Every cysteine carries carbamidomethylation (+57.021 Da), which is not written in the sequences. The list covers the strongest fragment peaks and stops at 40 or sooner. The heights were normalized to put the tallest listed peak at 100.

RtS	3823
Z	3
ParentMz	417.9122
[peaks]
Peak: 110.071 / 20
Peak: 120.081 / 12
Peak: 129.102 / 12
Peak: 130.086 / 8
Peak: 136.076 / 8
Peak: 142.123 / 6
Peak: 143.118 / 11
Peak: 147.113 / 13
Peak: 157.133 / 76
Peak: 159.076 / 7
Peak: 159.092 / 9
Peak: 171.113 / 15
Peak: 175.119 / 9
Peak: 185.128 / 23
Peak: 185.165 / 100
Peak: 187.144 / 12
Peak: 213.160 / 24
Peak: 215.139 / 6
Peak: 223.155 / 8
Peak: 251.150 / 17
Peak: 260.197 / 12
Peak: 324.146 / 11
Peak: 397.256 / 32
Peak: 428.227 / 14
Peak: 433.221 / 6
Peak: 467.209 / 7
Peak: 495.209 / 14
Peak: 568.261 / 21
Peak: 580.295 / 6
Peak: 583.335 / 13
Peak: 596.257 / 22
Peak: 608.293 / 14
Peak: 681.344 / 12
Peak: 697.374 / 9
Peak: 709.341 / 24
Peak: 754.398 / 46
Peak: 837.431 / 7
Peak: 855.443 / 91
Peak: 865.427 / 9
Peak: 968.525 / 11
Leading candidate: LVALTGNWHLK
Confidence: 99%
Runners-up: none in contention
PTMs: none; Molecular formula: C59H94N16O14; Theoretical neutral mass: 1250.7135 Da; Protein match: Trichohyalin (TGME49_225200, S8EXC3); Protein positions: 124-134; Observed mass: 1250.715 Da; Stretches of unproven order: L1-V2
Identified fragments: 110.071 [imm(H)] | 129.102 [y1-H2O] | 130.086 [y1-NH3] | 143.118 [int VA-CO] | 147.113 [y1] | 157.133 [int AL-CO] | 159.076 [int TG] | 159.092 [imm(W)] | 171.113 [int VA] | 185.128 [int AL] | 185.165 [a2] | 187.144 [int LT-CO] | 213.160 [b2] | 215.139 [int LT] | 223.155 [int HL-CO] | 251.150 [int HL] | 260.197 [y2] | 324.146 [int WH] | 397.256 [y3] | 428.227 [y7(2+)] | 495.209 [int GNWH] | 583.335 [y4] | 697.374 [y5] | 754.398 [y6] | 837.431 [y7-H2O] | 855.443 [y7] | 968.525 [y8]

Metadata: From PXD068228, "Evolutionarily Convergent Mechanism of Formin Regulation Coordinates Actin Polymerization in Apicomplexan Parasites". Sampled organism(s): Toxoplasma gondii ME49. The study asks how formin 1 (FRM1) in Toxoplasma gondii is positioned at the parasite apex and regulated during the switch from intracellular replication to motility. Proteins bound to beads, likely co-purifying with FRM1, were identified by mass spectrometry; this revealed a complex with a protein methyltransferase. The sample: strain: ME49; extract: in-gel tryptic digest. Digestion of the proteins employed trypsin. The peptides were measured on Orbitrap Eclipse.